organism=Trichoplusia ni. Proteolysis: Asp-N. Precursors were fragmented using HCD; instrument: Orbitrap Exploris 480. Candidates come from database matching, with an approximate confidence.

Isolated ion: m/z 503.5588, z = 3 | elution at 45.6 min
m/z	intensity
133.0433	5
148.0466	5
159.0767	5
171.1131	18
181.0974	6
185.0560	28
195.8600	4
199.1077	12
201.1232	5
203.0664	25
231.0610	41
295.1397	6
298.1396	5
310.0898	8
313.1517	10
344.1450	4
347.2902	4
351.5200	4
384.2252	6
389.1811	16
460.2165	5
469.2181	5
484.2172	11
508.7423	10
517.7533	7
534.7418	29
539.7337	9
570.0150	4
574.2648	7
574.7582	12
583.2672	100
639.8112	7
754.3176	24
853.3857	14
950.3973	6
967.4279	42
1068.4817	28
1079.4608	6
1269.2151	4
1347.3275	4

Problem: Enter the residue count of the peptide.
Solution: 12 residues.

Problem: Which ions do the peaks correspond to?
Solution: 310.09 y2, 754.32 y5, 853.39 y6, 967.43 y7, 484.22 y7++, 1068.48 y8, 534.74 y8++, 583.27 y9++, 389.18 y9+++, 639.81 y10++, 231.06 b2, 344.15 b3, 950.40 y7-NH3, 574.26 y9-H2O++, 574.76 y9-NH3++, 203.07 a2, 171.11 int PT-CO, 181.10 int PT-H2O, 199.11 int PT, 295.14 int PTN-H2O, 313.15 int PTN, 133.04 Imm-C(cam)

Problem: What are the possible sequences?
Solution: DDLPTNVC[+57.0215]RKC[+57.0215]M
Chance of being right: 99%